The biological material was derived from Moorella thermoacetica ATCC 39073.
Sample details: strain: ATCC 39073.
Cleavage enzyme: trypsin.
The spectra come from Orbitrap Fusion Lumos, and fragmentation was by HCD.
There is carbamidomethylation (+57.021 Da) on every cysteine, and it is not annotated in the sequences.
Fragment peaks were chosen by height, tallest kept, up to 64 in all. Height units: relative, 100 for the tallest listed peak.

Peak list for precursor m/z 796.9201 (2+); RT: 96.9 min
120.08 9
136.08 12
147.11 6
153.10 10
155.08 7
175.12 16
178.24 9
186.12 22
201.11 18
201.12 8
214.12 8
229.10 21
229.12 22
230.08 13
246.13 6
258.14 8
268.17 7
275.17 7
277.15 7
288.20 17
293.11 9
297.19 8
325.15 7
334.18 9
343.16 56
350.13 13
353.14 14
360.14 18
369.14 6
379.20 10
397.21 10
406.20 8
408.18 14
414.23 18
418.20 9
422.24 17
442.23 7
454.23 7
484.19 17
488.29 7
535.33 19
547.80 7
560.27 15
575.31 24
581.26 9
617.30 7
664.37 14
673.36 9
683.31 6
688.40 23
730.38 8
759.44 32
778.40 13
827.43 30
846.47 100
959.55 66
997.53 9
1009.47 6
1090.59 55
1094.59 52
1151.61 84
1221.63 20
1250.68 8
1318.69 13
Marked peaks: 147.11 = y1 +K; 275.17 = y2 +Q; 422.24 = y3 +F; 535.33 = y4 +L; 664.37 = y5 +E; 827.43 = y6 +Y; 997.53 = y8 +GI; 1094.59 = y9 +P; 547.80 = y9^2+; 1151.61 = y10 +G; 1250.68 = y11 +V; 229.12 = b2 +LD; 343.16 = b3 +N; 442.23 = b4 +V; 258.14 = y2-NH3; 325.15 = b3-H2O; 201.12 = a2; 414.23 = a4; 268.17 = int PGI; 334.18 = int GIY; 406.20 = int IYE; 560.27 = int PGIYE; 673.36 = int PGIYEL; 120.08 = imm. F; 136.08 = imm. Y
Potential peptides:
1. LDNVGPGIYELFQK: 99%
Theoretical neutral mass: 1591.8246 Da
Backbone bonds with an ion: 11 of 13
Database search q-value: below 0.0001
Observed mass: 1591.826 Da
Stretches of unproven order: L1-D2, G7-I8
Probably co-isolated: EGSPMMLSAISAELR (2+), giving 175.12 = y1; 288.20 = y2; 575.31 = y5; 688.40 = y6; 759.44 = y7; 846.47 = y8; 959.55 = y9; 1090.59 = y10; 1221.63 = y11; 1318.69 = y12